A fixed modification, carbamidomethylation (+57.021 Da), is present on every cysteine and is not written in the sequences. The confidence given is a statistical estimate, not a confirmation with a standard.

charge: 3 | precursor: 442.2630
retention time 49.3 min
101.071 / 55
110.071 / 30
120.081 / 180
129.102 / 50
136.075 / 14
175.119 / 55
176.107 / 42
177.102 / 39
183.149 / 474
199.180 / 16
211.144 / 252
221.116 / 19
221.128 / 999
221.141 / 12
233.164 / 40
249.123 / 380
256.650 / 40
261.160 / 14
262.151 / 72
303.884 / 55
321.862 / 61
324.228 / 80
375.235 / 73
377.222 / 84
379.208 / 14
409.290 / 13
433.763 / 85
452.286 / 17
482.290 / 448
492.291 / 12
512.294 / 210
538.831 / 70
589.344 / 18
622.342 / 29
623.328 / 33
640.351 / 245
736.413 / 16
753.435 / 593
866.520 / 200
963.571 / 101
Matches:
* TFLPILQHISR (confident)
Calculated mass: 1323.7663 Da | Error: +0.7 ppm | Cleavages seen: 9 of 10 | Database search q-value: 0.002 | Neutral mass: 1323.767 Da | Termini: one end was not made by the enzyme
Fragment ions:
221.128  a2
753.435  y6
183.149  internal LP-CO
482.290  y8++
249.123  b2
211.144  internal LP
640.351  y5
512.294  y4
866.520  y7
120.081  F immonium
963.571  y8
433.763  y7++
377.222  y6++
324.228  internal LPI
375.235  y3
262.151  y2
538.831  y9++
321.862  y8+++
101.071  Q immonium
175.119  y1
233.164  internal FL-CO
256.650  y4++
623.328  y5-NH3
110.071  H immonium
622.342  y5-H2O
589.344  internal PILQH
452.286  internal PILQ
736.413  y6-NH3
379.208  internal LQH
261.160  internal FL
492.291  internal ILQH

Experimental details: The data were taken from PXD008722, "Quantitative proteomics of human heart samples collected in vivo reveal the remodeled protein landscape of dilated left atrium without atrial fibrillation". Derived from Homo sapiens. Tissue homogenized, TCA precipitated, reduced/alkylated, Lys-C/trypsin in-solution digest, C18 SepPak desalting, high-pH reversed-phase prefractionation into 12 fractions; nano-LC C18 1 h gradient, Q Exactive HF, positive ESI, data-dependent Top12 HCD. Enzyme used for proteolysis: trypsin. MS2 fragmentation method: HCD.